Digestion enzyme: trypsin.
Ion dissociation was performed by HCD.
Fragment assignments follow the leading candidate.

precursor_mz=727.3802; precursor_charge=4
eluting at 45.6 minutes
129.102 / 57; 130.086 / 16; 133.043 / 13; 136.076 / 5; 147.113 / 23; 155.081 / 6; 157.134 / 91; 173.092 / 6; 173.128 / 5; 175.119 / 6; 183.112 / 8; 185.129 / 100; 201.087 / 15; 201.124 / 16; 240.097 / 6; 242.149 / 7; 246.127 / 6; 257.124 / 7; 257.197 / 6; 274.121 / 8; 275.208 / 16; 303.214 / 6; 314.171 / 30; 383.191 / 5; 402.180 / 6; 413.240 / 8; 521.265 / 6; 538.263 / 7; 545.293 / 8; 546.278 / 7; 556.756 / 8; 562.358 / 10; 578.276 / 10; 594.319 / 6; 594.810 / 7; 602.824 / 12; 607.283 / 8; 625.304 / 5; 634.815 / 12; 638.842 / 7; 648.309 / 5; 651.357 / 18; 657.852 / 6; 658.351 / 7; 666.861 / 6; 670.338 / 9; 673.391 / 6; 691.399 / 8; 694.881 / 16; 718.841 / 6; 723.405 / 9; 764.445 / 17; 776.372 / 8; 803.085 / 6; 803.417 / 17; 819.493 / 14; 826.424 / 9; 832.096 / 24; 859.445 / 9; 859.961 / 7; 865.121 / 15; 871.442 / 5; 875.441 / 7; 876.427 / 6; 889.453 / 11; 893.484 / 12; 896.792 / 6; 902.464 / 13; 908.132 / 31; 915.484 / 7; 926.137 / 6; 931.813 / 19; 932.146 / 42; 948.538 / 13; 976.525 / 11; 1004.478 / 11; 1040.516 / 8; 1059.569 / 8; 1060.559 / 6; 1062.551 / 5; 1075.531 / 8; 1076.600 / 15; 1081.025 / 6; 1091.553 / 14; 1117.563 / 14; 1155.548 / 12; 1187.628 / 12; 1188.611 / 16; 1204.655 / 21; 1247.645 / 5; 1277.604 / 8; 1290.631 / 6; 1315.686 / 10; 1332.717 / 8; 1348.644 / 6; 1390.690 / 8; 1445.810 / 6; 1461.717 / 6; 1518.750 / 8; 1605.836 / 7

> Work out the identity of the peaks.
147.113 = y1 +K, 275.208 = y2 +K, 562.358 = y5 +SSL, 691.399 = y6 +E, 819.493 = y7 +K, 948.538 = y8 +E, 1076.600 = y9 +Q, 1204.655 = y10 +Q, 602.824 = y10^2+, 1332.717 = y11 +Q, 666.861 = y11^2+, 1445.810 = y12 +L, 723.405 = y12^2+, 1605.836 = y13 +C(+57.02), 803.417 = y13^2+, 859.961 = y14^2+ +L, 803.085 = y19^3+, 1247.645 = y20^2+ +S, 832.096 = y20^3+, 865.121 = y21^3+ +V, 908.132 = y22^3+ +E, 931.813 = y23^3+ +A, 185.129 = b2 +LA, 314.171 = b3 +E, 413.240 = b4 +V, 1188.611 = b10, 594.810 = b10^2+, 1461.717 = b12 +LC(+57.02), 129.102 = y1-18, 130.086 = y1-17, 257.197 = y2-18, 673.391 = y6-18, 1059.569 = y9-17, 1187.628 = y10-17, 594.319 = y10-17^2+, 1315.686 = y11-17, 657.852 = y11-18^2+, 658.351 = y11-17^2+, 915.484 = y15-17^2+, 157.134 = a2, 173.092 = internal AE-28, 173.128 = internal SL-28, 183.112 = internal SL-18, 201.087 = internal AE, 201.124 = internal SL, 242.149 = internal QL, 246.127 = internal LC(+57.02)-28, 257.124 = internal QQ, 274.121 = internal LC(+57.02), 402.180 = internal QLC(+57.02), 133.043 = imm C(cam), 932.146 = y23^3+ isotope

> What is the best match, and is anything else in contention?
LAEVSQRFEQLC(+57.02)LQQQEKESSLKK
Chance of being right: 0.99

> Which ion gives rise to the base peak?
That peak, m/z 185.129, is b2: the first 2 residues (LA), charge 1+.

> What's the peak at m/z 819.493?
m/z 819.493 corresponds to y7, i.e. the last 7 residues (KESSLKK), charge 1+.

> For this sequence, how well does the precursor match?
We calculate m/z 727.3815, so the error is -1.7 ppm.

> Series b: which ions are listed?
b2, b3, b4, b10 and b12.